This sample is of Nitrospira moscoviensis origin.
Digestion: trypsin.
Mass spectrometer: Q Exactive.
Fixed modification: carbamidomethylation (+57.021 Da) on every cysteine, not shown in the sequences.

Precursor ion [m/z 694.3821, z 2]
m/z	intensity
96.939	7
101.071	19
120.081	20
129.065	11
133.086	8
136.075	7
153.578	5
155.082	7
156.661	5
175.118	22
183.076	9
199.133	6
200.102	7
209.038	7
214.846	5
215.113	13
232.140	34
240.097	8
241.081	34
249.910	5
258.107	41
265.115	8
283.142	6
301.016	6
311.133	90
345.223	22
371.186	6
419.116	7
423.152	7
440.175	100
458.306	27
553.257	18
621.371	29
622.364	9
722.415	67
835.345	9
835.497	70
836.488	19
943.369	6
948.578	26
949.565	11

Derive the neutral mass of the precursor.
1386.750 Da, calculated as (m/z − 1.00728) × 2.

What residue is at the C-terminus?
R = arginine.

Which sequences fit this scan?
[Gln->pyro-Glu]-QAQELLTYLLGR
Probability correct: 0.99

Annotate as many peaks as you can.
b4 = 440.175, b3 = 311.133, y7 = 835.497, y6 = 722.415, int(QE) = 258.107, y2 = 232.140, y5 = 621.371, y4 = 458.306, y8 = 948.578, y1 = 175.118, y3 = 345.223, imm. Q = 101.071, b5 = 553.257, y2-NH3 = 215.113, b2 = 183.076, int(QE-H2O) = 240.097, int(TY) = 265.115, int(AQ) = 200.102, imm. Y = 136.075, b4-NH3 = 423.152, a2 = 155.082, a3 = 283.142

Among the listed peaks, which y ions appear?
y1, y2, y3, y4, y5, y6, y7 and y8.

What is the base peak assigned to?
The peak at m/z 440.175 is b4: the first 4 residues (QAQE), charge 1+.

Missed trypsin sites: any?
There are none.

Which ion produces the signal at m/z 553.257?
m/z 553.257, ion b5, the first 5 residues (QAQEL), charge 1+.